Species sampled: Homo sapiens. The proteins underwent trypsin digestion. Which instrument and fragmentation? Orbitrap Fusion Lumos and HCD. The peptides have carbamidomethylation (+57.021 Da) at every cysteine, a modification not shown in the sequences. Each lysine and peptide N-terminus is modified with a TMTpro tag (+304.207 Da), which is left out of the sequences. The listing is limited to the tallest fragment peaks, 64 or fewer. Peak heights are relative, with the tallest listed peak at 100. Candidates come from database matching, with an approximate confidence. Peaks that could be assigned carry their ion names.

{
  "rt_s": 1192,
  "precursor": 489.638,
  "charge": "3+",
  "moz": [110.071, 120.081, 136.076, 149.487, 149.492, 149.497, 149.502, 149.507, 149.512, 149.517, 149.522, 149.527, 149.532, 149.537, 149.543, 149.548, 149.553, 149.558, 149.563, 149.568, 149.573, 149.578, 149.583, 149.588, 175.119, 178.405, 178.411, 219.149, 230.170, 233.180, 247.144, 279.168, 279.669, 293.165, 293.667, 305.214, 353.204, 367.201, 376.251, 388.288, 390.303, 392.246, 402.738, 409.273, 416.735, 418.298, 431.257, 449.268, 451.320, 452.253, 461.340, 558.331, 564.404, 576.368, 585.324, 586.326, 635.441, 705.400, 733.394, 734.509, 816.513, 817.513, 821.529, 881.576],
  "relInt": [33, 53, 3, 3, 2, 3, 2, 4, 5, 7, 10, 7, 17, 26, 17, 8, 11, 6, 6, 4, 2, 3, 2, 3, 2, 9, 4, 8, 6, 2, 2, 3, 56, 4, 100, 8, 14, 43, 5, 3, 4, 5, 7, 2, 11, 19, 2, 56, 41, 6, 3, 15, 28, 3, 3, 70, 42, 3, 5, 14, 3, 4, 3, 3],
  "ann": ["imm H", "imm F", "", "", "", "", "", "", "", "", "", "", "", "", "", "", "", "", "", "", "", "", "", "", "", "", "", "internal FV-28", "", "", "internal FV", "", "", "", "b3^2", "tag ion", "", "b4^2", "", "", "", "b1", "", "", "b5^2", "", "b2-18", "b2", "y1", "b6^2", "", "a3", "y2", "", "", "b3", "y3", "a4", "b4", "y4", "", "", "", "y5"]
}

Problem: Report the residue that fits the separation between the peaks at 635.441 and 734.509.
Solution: Delta = 99.068; match: valine (V) (residue mass 99.068).

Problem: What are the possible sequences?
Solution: SGHFVALK
Match confidence: very high